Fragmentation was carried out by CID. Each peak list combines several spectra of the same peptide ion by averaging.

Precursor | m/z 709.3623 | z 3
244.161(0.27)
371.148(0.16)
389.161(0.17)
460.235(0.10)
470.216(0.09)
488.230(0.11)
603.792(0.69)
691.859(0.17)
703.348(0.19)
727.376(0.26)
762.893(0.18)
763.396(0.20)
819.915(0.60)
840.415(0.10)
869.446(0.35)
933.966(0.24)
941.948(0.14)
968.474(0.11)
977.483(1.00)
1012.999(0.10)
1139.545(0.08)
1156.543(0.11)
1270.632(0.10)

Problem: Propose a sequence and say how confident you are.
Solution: {"TASEVNAAILTSQSHEKDPK": "99%"}

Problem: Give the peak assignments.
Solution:
244.16	y2
840.42	y7
968.47	y8
1156.54	y10
691.86	y12++
727.38	y13++
762.89	y14++
819.92	y15++
869.45	y16++
933.97	y17++
977.48	y18++
1013.00	y19++
389.16	b4
488.23	b5
941.95	b18++
371.15	b4-H2O
470.22	b5-H2O
460.24	a5
703.35	precursor-H2O+++
763.40	y14++ 13C

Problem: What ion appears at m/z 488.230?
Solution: The ion at m/z 488.230 is b5, corresponding to the first 5 residues (TASEV), charge 1+.

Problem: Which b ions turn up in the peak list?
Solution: b4, b5 and b18.

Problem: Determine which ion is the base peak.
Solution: The peak at m/z 977.483 is the ion y18++, which here means the last 18 residues (SEVNAAILTSQSHEKDPK), charge 2+.